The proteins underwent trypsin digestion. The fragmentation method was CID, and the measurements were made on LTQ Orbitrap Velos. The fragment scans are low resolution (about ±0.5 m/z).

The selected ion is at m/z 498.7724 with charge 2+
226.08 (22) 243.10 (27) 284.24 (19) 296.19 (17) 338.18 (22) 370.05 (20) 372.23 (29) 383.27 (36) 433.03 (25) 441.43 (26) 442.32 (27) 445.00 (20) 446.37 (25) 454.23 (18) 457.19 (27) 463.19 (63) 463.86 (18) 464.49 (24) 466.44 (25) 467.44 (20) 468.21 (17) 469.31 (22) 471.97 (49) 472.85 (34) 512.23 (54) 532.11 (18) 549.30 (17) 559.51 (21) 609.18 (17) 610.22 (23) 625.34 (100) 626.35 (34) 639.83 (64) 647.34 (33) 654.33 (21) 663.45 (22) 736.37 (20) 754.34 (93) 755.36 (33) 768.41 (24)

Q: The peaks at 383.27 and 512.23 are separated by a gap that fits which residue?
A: Peak-to-peak difference 128.96; matches glutamate (E), residue mass 129.04.

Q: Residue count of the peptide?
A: Residues: 8.

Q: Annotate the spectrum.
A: 226.08 b2-NH3; 243.10 b2; 284.24 y2; 372.23 b3; 383.27 y3; 457.19 a4; 512.23 y4; 625.34 y5; 626.35 y5 M+1; 736.37 y6-H2O; 754.34 y6; 755.36 y6 M+1

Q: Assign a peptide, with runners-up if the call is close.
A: NQELEVVR(+10) [very high, 99%]

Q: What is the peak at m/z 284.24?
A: At m/z 284.24 the ion is y2, which denotes the last 2 residues (VR), charge 1+.

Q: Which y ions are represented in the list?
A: y2, y3, y4, y5 and y6.

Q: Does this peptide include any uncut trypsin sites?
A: There are none.